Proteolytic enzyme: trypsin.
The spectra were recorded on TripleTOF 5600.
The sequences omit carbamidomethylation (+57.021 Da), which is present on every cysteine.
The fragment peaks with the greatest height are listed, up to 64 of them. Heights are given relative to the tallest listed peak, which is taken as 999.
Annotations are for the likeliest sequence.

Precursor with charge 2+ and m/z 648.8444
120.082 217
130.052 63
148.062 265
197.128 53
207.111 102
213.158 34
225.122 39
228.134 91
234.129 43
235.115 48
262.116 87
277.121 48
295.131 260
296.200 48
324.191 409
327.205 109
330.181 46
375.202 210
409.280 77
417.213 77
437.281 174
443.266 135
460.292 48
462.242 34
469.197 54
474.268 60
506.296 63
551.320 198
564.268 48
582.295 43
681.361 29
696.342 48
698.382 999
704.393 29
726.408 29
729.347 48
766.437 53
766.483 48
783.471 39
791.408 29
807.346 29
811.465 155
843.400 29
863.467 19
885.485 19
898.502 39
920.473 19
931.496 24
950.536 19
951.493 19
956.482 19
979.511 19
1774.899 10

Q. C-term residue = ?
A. E, glutamate.

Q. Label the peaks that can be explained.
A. y(1) at 148.06, y(2) at 295.13, y(4) at 469.20, y(6) at 729.35, y(7) at 843.40, y(8) at 956.48, y(1)-H2O at 130.05, y(2)-H2O at 277.12, y(5)-H2O at 564.27, b(2)-NH3 at 225.12, b(3)-NH3 at 324.19, b(4)-NH3 at 437.28, b(5)-NH3 at 551.32, b(8)-NH3 at 898.50, int. VLN at 327.21, int. NFIS at 462.24, imm(F) at 120.08

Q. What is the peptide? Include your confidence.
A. QIVLNFISSFE 0.99

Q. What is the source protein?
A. ATP synthase subunit alpha (A0A8C2AXC6), residues 542 to 552.

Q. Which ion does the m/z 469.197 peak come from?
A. Identity of m/z 469.197: y(4) - the last 4 residues (SSFE), charge 1+.

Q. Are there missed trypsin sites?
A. The peptide contains none.

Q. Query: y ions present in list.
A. y1, y2, y4, y6, y7 and y8.